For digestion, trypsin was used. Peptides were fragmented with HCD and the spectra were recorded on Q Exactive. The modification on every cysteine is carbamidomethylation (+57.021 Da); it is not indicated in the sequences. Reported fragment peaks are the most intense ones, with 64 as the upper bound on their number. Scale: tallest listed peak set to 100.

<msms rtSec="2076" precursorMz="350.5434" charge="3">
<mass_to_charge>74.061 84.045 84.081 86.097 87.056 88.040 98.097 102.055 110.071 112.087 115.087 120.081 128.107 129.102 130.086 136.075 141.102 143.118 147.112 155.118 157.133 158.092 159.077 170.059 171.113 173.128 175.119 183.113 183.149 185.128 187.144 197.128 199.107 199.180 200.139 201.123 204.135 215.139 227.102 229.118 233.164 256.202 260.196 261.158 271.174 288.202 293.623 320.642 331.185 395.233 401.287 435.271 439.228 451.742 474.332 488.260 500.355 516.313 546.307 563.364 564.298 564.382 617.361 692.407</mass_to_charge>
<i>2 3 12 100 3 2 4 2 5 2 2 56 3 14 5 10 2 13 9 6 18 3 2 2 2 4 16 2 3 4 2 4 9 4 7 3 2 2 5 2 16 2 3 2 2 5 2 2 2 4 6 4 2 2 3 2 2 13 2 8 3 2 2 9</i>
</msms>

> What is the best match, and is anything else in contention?
FIPEFIRK 95%

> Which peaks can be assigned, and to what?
{"y1 2+": 74.06, "E-H2O immonium": 84.05, "K-NH3 immonium": 84.08, "L/I immonium": 86.10, "E immonium": 102.06, "R-NH3 immonium": 112.09, "F immonium": 120.08, "y1-H2O": 129.10, "y1-NH3": 130.09, "y1": 147.11, "internal PE-CO": 199.11, "y3-NH3 2+": 200.14, "internal PE": 227.10, "a2": 233.16, "b2": 261.16, "y6 2+": 395.23, "y4": 563.36, "y5": 692.41}

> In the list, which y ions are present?
y1, y4, y5 and y6.